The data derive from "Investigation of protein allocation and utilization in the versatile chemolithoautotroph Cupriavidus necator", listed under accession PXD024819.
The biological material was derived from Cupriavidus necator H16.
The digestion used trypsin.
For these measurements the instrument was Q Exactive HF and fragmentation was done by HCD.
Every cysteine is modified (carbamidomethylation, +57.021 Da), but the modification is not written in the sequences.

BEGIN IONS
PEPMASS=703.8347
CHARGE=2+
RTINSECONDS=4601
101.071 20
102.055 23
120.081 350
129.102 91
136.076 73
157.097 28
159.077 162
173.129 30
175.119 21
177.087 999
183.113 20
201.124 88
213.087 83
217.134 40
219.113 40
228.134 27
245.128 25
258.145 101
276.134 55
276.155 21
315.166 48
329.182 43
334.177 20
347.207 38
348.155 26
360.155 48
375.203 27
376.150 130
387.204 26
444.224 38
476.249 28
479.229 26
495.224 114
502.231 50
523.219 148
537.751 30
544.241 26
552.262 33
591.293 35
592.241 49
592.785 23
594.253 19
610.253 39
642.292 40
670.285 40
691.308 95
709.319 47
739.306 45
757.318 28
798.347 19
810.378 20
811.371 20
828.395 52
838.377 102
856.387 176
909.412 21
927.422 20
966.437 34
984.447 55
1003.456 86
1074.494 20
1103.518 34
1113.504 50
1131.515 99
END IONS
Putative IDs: {"FPDYFSVFAGVTG": "99%"}
Molecular formula: C69H91N13O19
Calculated mass: 1405.6554 Da
Error: -0.4 ppm
Species: Cupriavidus necator
Observed mass: 1405.655 Da
Peptide ends: one end was not made by the enzyme
Order taken from the database: F1-P2, T12-G13
Fragment assignments:
120.081 → imm(F)
129.102 → internal GV-CO
136.076 → imm(Y)
157.097 → internal GV
159.077 → y2-H2O
173.129 → internal VT-CO
177.087 → y2
183.113 → internal VT-H2O
201.124 → internal VT
213.087 → internal PD
217.134 → a2
219.113 → internal FA
228.134 → internal AGV
245.128 → b2
258.145 → y3-H2O
276.134 → internal FAG
276.155 → y3
315.166 → y4-H2O
329.182 → internal AGVT
334.177 → internal FSV
360.155 → b3
375.203 → internal VFAG
376.150 → internal PDY
495.224 → a4
523.219 → b4
610.253 → internal PDYFS
642.292 → a5
670.285 → b5
709.319 → internal PDYFSV
739.306 → b6-H2O
757.318 → b6
828.395 → a7
838.377 → b7-H2O
856.387 → b7
1003.456 → b8
1074.494 → b9
1103.518 → a10
1113.504 → b10-H2O
1131.515 → b10